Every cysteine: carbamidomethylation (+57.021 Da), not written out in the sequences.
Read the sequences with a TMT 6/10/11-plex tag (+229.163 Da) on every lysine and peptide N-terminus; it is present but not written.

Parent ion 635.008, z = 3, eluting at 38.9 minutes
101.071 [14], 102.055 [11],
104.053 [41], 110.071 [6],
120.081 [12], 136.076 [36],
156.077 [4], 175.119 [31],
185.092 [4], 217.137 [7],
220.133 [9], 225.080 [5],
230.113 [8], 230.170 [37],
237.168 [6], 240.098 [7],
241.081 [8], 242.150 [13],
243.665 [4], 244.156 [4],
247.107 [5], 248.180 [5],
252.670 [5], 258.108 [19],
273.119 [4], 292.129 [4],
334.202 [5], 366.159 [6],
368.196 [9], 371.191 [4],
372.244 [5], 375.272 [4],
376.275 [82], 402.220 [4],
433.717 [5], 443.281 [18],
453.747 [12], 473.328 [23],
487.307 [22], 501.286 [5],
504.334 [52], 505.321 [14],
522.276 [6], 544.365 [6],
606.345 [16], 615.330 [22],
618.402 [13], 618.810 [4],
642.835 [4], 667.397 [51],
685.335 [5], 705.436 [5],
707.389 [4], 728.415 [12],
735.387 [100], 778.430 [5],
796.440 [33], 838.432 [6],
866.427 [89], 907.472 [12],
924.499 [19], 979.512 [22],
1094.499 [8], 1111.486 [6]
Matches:
- AAAYEMIQEYQK [very strong, 99%]
Backbone bonds with an ion: 10 of 11 | Precursor neutral mass: 1902.002 Da | Stretches of unproven order: A1-A2
Annotated peaks:
101.071 [14] <imm(Q)>, 102.055 [11] <imm(E)>,
104.053 [41] <imm(M)>, 110.071 [6] <?>,
120.081 [12] <?>, 136.076 [36] <imm(Y)>,
156.077 [4] <?>, 175.119 [31] <?>,
185.092 [4] <?>, 217.137 [7] <?>,
220.133 [9] <?>, 225.080 [5] <?>,
230.113 [8] <int(QE-CO)>, 230.170 [37] <cleaved tag>,
237.168 [6] <?>, 240.098 [7] <int(QE-H2O)>,
241.081 [8] <?>, 242.150 [13] <int(IQ)>,
243.665 [4] <?>, 244.156 [4] <y2-NH3++>,
247.107 [5] <?>, 248.180 [5] <?>,
252.670 [5] <y2++>, 258.108 [19] <int(QE)>,
273.119 [4] <?>, 292.129 [4] <int(YQ)>,
334.202 [5] <y3++>, 366.159 [6] <?>,
368.196 [9] <?>, 371.191 [4] <int(IQE)>,
372.244 [5] <b2>, 375.272 [4] <?>,
376.275 [82] <y1>, 402.220 [4] <?>,
433.717 [5] <?>, 443.281 [18] <b3>,
453.747 [12] <y5-H2O++>, 473.328 [23] <?>,
487.307 [22] <y2-NH3>, 501.286 [5] <?>,
504.334 [52] <y2>, 505.321 [14] <?>,
522.276 [6] <?>, 544.365 [6] <?>,
606.345 [16] <b4>, 615.330 [22] <?>,
618.402 [13] <?>, 618.810 [4] <?>,
642.835 [4] <?>, 667.397 [51] <y3>,
685.335 [5] <?>, 705.436 [5] <?>,
707.389 [4] <a5>, 728.415 [12] <?>,
735.387 [100] <b5>, 778.430 [5] <y4-H2O>,
796.440 [33] <y4>, 838.432 [6] <a6>,
866.427 [89] <b6>, 907.472 [12] <y5-NH3>,
924.499 [19] <y5>, 979.512 [22] <b7>,
1094.499 [8] <?>, 1111.486 [6] <?>

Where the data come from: The biological source of the sample is Oceanidesulfovibrio marinus. Recorded for this sample: run type: fraction series; strain: CS1; material: cells. The enzyme used for digestion was trypsin. How were the spectra acquired? On Q Exactive Plus, using HCD.